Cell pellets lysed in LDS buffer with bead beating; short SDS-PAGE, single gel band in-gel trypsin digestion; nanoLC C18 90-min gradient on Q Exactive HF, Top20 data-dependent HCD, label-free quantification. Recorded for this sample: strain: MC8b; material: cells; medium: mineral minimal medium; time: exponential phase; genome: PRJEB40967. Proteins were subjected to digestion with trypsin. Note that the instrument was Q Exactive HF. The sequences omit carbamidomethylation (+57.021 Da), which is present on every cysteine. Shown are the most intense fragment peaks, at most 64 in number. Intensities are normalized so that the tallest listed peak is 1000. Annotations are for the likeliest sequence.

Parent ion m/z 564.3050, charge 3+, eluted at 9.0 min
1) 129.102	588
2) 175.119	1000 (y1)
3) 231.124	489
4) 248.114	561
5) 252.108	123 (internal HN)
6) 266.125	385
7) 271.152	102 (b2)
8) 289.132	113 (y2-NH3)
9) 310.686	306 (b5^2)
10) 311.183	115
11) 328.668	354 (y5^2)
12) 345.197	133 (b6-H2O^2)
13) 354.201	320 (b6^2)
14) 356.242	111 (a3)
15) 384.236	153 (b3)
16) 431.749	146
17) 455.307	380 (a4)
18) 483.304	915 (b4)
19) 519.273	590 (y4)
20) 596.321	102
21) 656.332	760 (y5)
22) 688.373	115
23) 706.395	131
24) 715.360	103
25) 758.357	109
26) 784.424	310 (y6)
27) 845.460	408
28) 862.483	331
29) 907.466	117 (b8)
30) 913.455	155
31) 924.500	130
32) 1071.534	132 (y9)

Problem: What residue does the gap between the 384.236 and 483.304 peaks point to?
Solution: The interval measures 99.068 and matches valine (V), residue mass 99.068.

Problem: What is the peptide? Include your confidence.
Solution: RNLVHSAEKHNVMR
Assignment confidence: 99%

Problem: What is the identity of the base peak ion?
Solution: The ion at m/z 175.119 is y1, corresponding to the last residue (R), charge 1+.

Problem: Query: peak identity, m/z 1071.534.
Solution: mz=1071.534; ion=y9; description=the last 9 residues (SAEKHNVMR), charge 1+